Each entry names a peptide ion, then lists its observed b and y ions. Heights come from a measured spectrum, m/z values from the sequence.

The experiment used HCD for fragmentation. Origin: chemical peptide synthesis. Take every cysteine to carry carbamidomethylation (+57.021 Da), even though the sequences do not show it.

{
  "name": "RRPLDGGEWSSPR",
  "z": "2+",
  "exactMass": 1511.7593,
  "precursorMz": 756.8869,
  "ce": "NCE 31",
  "moz": [175.119, 272.172, 313.210, 523.346, 577.789, 632.315, 638.373, 669.831, 678.836, 875.401, 881.459, 1200.564, 1338.655, 1356.666],
  "RelativeIntensity": [9, 9, 16, 5, 6, 30, 53, 15, 100, 75, 11, 29, 7, 7],
  "annotation": ["y1", "y2", "b2", "b4", "b10(2+)", "y5", "b5", "b12(2+)", "y12(2+)", "y8", "b8", "y11", "b12", "y12"]
}

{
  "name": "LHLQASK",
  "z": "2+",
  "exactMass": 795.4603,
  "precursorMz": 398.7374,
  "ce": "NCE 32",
  "moz": [147.113, 234.145, 246.650, 251.150, 305.182, 342.195, 364.234, 433.241, 492.293, 546.325, 563.330, 650.362, 683.383],
  "RelativeIntensity": [23, 20, 1, 93, 27, 100, 18, 17, 7, 62, 6, 1, 15],
  "annotation": ["y1", "y2", "b4(2+)", "b2", "y3", "y6(2+)", "b3", "y4", "b4", "y5", "b5", "b6", "y6"]
}

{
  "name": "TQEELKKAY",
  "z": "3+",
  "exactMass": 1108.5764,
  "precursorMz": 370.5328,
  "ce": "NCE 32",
  "moz": [182.081, 230.114, 253.118, 311.700, 359.156, 376.221, 381.213, 440.742, 504.772, 509.308, 622.392, 751.435],
  "RelativeIntensity": [100, 35, 24, 23, 5, 4, 64, 6, 2, 64, 14, 8],
  "annotation": ["y1", "b2", "y2", "y5(2+)", "b3", "y6(2+)", "y3", "y7(2+)", "y8(2+)", "y4", "y5", "y6"]
}